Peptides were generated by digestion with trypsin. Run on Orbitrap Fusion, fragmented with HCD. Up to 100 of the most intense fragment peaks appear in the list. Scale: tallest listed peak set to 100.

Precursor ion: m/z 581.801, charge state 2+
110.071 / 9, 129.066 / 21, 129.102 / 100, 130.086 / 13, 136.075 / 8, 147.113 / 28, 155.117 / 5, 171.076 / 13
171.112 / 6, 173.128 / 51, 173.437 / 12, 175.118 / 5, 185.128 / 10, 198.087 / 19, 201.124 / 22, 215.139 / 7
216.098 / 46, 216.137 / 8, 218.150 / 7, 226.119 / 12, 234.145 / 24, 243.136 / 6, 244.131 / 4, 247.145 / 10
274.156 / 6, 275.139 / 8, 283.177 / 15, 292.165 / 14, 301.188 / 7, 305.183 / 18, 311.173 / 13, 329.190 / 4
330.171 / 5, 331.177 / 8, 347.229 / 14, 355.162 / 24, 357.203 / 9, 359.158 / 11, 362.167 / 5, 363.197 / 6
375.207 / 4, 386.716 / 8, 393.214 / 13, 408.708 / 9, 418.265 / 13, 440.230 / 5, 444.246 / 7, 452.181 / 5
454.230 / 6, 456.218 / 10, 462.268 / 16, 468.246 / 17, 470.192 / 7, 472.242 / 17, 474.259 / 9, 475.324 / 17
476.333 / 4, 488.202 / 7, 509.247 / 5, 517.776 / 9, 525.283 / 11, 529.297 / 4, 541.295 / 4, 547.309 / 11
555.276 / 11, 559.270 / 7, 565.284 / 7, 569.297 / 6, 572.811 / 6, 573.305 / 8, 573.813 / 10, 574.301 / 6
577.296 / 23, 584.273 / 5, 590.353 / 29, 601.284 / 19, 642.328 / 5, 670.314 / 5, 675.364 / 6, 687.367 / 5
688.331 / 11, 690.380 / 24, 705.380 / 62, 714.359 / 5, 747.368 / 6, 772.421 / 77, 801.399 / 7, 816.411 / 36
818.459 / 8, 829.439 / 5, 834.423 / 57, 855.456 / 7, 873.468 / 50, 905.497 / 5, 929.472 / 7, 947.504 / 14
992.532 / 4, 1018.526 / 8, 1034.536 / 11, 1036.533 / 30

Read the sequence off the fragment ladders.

The precursor ion at m/z 581.801 carries charge 2+, so its neutral mass is 1161.587 Da.

y ladder (C-terminus first), start = water + proton (19.018):
y1 147.113: +128.095 = K
y2 234.145: +87.032 = S
y3 347.229: +113.084 = L/I
y4 475.324: +128.095 = K
y5 590.353: +115.029 = D
y6 705.380: +115.027 = maybe D
y7 834.423: +129.043 = E
y8 947.504: +113.081 = L/I
y9 1034.536: +87.032 = S
From the final y ion to the full peptide (MH+): 128.06 = maybe Q, or A + G; order not shown

The b series is read from the N-terminus and starts from a proton (1.007):
b ion 129.066: +128.059 = maybe Q, or A + G; order not shown
b ion 216.098: +87.032 = S

Putting the steps together: [gap 128.059]SLE[gap 115.027]DKLSK. This is not a full sequence. L = Leu or Ile.

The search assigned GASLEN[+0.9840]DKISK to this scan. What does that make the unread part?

- GA: calculated 128.059, observed 128.059
- N[+0.9840]: calculated 115.027, observed 115.027
Whole peptide: calculated 1161.588 Da, measured 1161.587.

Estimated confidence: firm
Assignments:
b2	129.066
y1-18	129.102
y1-17	130.086
y1	147.113
b3-18	198.087
b3	216.098
y2-18	216.137
y2	234.145
b4-18	311.173
y3	347.229
N[+0.9840]DK internal	359.158
y7-18^2+	408.708
DKIS internal	444.246
N[+0.9840]DKI internal	472.242
y8^2+	474.259
y4	475.324
EN[+0.9840]DK internal	488.202
y9^2+	517.776
y5	590.353
y6-18	687.367
y6	705.380
y7-18	816.411
y7	834.423
y8	947.504
y9	1034.536